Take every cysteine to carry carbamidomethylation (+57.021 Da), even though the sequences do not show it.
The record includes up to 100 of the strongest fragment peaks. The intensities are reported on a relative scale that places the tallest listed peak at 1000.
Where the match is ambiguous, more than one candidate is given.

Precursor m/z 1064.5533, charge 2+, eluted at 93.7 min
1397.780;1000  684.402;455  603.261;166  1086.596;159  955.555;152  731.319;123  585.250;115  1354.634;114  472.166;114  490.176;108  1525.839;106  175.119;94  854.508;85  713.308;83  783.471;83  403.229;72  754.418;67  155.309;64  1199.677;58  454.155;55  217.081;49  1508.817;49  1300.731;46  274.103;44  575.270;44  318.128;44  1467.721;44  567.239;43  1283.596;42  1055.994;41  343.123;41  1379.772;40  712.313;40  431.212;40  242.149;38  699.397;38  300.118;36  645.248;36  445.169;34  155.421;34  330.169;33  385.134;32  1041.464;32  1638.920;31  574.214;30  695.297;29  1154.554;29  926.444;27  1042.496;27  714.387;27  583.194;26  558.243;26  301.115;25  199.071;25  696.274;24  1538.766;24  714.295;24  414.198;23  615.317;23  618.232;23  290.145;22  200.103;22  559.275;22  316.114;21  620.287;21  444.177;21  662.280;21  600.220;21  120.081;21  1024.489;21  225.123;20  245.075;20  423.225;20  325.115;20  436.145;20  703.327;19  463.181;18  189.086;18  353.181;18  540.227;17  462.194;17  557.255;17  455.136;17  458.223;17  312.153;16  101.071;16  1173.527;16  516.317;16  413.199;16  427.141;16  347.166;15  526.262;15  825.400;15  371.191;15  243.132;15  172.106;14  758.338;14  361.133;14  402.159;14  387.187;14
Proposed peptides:
* GDTSELQPTLMTAVPAILDR (confidence 99%)
Precursor error: +1.8 ppm
Share of listed intensity explained: 73%
Bonds covered: 16 of 19
Measured neutral mass: 2127.092 Da
Annotation:
175.119 y1
290.145 y2
403.229 y3
516.317 y4
684.402 y6
783.471 y7
854.508 y8
955.555 y9
1086.596 y10
1199.677 y11
1300.731 y12
1397.780 y13
699.397 y13++
1525.839 y14
1638.920 y15
274.103 b3
361.133 b4
490.176 b5
603.261 b6
731.319 b7
1042.496 b10
1379.772 y13-H2O
1508.817 y14-NH3
754.418 y14-H2O++
343.123 b4-H2O
472.166 b5-H2O
585.250 b6-H2O
713.308 b7-H2O
714.295 b7-NH3
1024.489 b10-H2O
575.270 a6
703.327 a7
189.086 int TS
199.071 int DT-H2O
217.081 int DT
225.123 int EL-H2O
242.149 int LQ
243.132 int EL
300.118 int TSE-H2O
318.128 int TSE
353.181 int ELQ-H2O
371.191 int ELQ
431.212 int TSEL
458.223 int SELQ
615.317 int PTLMTA
101.071 Q immonium
Probable co-eluting peptide: QAFDEAIAELDTLGEESYK (2+, m/z 1065.00): b2 200.103, b4 462.194, b6 662.280, y6 712.313, y7 825.400, y8 926.444, y10 1154.554, y11 1283.596, y12 1354.634, y13 1467.721

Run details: This sample is of Marchantia polymorpha origin. The sample: run type: fraction series; material: thallus with rhizoids; pooled conditions: Tak-1, Tak-2, Mpfer-1, Mpmri-1; extract: strong cation exchange fractionation; fraction: SCX fraction 5. Cleavage enzyme: trypsin. MS instrument: Q Exactive Plus | fragmentation: HCD.